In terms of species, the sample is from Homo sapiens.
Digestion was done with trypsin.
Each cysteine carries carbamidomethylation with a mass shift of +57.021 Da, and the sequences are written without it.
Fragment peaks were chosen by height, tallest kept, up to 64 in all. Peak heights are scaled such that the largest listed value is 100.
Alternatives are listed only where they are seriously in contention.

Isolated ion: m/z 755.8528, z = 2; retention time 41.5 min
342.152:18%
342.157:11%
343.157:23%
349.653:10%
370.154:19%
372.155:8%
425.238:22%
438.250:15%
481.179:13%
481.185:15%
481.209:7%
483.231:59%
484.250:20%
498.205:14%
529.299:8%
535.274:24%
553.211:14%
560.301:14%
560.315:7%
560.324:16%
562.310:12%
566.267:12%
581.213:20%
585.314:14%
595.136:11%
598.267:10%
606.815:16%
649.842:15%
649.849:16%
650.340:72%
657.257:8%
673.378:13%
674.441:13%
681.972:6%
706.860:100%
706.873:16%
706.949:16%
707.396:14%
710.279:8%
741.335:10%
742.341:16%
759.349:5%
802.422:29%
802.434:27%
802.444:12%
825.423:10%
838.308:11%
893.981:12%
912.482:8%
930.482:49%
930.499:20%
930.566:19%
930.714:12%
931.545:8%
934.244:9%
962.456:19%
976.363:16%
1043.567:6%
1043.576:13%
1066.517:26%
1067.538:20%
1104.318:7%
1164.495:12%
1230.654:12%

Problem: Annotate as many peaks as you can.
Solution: y(5) 560.301, y(6) +I 673.378, y(7) +E 802.434, y(8) +Q 930.482, y(9) +I 1043.576, b(5) 581.213, b(7) +QE 838.308, b(10) +INV 1164.495, y(8)-H2O 912.482, y(10)-NH3++ 606.815, y(11)-H3PO4++ 649.842, b(4)-H3PO4 370.154, b(5)-H3PO4 483.231, b(10)-H3PO4 1066.517, a(5) 553.211, precursor-H3PO4++ 706.860

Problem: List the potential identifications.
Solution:
  GGS[Phospho]WIQEINVAEK (prob. 0.99)

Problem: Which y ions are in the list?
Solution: y5, y6, y7, y8 and y9.

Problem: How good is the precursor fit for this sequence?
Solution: The error is +3.0 ppm, given a calculated m/z of 755.8505.

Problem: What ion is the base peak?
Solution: m/z 706.860 corresponds to precursor-H3PO4++, i.e. the whole peptide after loss of phosphoric acid.